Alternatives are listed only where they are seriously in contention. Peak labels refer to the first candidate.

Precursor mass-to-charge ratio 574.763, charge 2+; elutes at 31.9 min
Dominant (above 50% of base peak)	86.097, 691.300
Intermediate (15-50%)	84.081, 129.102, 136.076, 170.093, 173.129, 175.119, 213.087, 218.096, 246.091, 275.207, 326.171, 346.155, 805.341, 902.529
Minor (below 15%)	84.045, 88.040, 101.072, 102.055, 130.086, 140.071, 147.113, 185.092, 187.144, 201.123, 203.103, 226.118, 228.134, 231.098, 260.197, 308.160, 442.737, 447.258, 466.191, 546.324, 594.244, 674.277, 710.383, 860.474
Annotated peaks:
y1 +R: 175.12
y3 +MC(cam): 466.19
y4 +Q: 594.24
y5 +P: 691.30
y5++: 346.16
y6 +N: 805.34
b2 +ET: 231.10
y5-NH3: 674.28
b2-H2O: 213.09
b3-H2O: 326.17
a1: 102.06
a2: 203.10
PQ internal: 226.12
LN internal: 228.13
Imm-E-H2O: 84.05
Imm-L/I: 86.10
Imm-Q: 101.07
Best candidate: ETLNPQMC(cam)R (prob. 99%)
Modified residues: carbamidomethylation on C8
Chemical formula: C45H77N15O16S2
Cleavages seen: 6 of 8
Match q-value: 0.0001
Observed mass: 1147.511 Da

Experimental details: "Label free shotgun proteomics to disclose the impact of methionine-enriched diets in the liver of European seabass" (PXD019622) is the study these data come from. Species of origin: Dicentrarchus labrax. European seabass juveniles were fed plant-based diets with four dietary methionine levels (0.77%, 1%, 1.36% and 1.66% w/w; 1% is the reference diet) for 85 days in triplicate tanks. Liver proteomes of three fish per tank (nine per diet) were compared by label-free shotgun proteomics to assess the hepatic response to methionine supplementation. The sample: material: liver; time: 85 days of feeding. Proteins were cut into peptides with trypsin. For these measurements the instrument was Q Exactive.